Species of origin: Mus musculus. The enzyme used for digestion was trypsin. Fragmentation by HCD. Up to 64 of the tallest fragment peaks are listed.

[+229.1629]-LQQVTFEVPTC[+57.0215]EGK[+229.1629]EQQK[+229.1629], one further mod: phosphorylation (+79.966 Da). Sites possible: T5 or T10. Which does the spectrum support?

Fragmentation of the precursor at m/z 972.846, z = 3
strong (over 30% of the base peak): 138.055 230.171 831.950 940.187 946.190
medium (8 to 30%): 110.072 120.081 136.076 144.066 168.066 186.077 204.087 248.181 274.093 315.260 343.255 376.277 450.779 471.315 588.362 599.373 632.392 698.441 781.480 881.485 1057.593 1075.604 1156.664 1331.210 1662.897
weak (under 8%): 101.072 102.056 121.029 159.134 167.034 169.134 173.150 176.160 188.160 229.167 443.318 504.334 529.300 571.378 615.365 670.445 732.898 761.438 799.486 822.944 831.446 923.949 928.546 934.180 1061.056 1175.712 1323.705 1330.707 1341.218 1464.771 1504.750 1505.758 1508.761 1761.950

It is on T5, making the peptide [+229.1629]-LQQVT[+79.9663]FEVPTC[+57.0215]EGK[+229.1629]EQQK[+229.1629]. Ion evidence (y10^2 at 831.950, y11^2 at 881.485 and y10 at 1662.897) fits T5, not T10.

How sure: firm
Fragment assignments: 376.28 y1, 504.33 y2, 632.39 y3, 761.44 y4, 1175.71 y6, 588.36 y6^2, 732.90 y8^2, 1662.90 y10, 831.95 y10^2, 1761.95 y11, 881.49 y11^2, 343.26 b1, 471.32 b2, 599.37 b3, 698.44 b4, 615.37 y3-NH3, 822.94 y10-H2O^2, 1061.06 y14-H3PO4^2, 781.48 b5-H3PO4, 928.55 b6-H3PO4, 1057.59 b7-H3PO4, 1156.66 b8-H3PO4, 315.26 a1, 443.32 a2, 571.38 a3, 670.45 a4, 940.19 prec-H3PO4^3, 101.07 immonium Q, 102.06 immonium E, 120.08 immonium F, 230.17 tag ion